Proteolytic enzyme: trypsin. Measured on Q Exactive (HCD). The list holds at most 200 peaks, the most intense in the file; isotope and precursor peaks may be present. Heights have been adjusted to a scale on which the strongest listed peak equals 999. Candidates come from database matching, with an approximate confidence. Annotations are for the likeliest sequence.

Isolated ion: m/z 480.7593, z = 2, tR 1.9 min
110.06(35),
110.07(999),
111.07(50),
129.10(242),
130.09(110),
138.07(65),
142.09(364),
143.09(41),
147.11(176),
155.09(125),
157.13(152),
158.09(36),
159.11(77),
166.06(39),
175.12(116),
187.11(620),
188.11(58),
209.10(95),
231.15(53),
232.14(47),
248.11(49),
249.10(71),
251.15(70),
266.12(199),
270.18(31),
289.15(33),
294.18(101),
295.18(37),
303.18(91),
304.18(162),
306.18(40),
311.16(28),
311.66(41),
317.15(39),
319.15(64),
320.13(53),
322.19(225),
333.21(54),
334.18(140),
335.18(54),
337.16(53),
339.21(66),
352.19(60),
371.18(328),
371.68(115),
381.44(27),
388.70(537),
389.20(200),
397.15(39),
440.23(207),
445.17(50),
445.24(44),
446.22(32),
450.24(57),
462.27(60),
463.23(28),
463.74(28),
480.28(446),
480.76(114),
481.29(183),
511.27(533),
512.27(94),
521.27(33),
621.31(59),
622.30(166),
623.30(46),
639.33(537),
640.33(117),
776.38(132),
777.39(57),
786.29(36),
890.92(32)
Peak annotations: 175.12 y1 +R, 232.14 y2 +G, 303.18 y3 +A, 440.23 y4 +H, 511.27 y5 +A, 639.33 y6 +Q, 776.38 y7 +H, 388.70 y7^2, 445.24 y8^2 +L, 322.19 b3 +ALH, 450.24 b4 +Q, 158.09 y1-NH3, 622.30 y6-NH3, 311.66 y6-NH3^2, 304.18 b3-H2O, 157.13 a2, 480.76 precursor^2, 209.10 int. AH, 251.15 int. LH, 266.12 int. HQ, 337.16 int. HQA, 110.07 imm H, 111.07 imm H M+1, 389.20 y7^2 M+1, 512.27 y5 M+1, 623.30 y6-NH3 M+1, 640.33 y6 M+1, 777.39 y7 M+1
Peptide matches:
- ALHQAHAGR, very high, 99%
Monoisotopic mass: 959.5049 Da | Precursor error: -0.9 ppm | Share of listed intensity explained: 54% | Bond coverage: 8 of 8 | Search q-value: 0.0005 | Precursor neutral mass: 959.504 Da | Order not shown by the fragments: none